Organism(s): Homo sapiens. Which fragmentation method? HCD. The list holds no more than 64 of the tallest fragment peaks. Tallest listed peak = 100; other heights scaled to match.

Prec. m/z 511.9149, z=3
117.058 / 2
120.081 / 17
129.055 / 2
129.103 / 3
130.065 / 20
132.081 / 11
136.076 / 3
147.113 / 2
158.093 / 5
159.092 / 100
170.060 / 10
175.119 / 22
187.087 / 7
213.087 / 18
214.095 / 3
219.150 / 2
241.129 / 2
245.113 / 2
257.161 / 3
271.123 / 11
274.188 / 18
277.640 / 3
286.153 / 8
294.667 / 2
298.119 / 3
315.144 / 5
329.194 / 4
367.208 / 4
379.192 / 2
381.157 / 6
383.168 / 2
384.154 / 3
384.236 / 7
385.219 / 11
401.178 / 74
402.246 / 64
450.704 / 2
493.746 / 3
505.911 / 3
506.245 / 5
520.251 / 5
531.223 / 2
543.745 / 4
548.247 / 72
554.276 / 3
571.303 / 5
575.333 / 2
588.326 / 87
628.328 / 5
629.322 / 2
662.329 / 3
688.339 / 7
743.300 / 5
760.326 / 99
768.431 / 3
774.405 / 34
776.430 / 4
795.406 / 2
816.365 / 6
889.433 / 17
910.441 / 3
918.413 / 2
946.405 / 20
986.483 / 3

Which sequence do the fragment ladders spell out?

Taking the precursor at m/z 511.9149 with its charge of 3+, we get a neutral mass of 1532.723 Da.

From a start of water plus a proton (19.018), the y ions read from the C-terminal end:
y1 175.119: +156.101 = R
y2 274.188: +99.069 = V
y3 402.246: +128.058 = Q
y4 588.326: +186.080 = W
y5 774.405: +186.079 = W
y6 889.433: +115.028 = D
y7 986.483: +97.050 = P
Mass difference, last y ion to MH+: 547.25 = an unassigned stretch

b ions read from the N-terminal end; the starting point is a proton (1.007):
b2 286.153: +285.146 = a gap, perhaps E + R, or V + W
b3 401.178: +115.025 = D
b4 548.247: +147.069 = F
b6 760.326: +212.079 = a gap, perhaps D + P
b7 946.405: +186.079 = W

These steps get as far as <285.146>DFPDWWQVR, leaving the gaps open.

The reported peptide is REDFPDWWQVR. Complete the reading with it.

The gap of 285.146 is RE, calculated 285.144.
The whole peptide comes to 1532.716 Da, against 1532.723 measured.

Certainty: 0.99
Peak identities:
120.081,Imm-F
158.093,y1-NH3
159.092,Imm-W
175.119,y1
213.087,int. PD
257.161,y2-NH3
274.188,y2
286.153,b2
294.667,y4(2+)
315.144,int. WQ
379.192,y5-NH3(2+)
383.168,b3-H2O
384.154,b3-NH3
384.236,y3-H2O
385.219,y3-NH3
401.178,b3
402.246,y3
493.746,y7(2+)
505.911,parent-H2O(3+)
520.251,a4
531.223,b4-NH3
548.247,b4
571.303,y4-NH3
588.326,y4
743.300,b6-NH3
760.326,b6
774.405,y5
889.433,y6
918.413,a7
946.405,b7
986.483,y7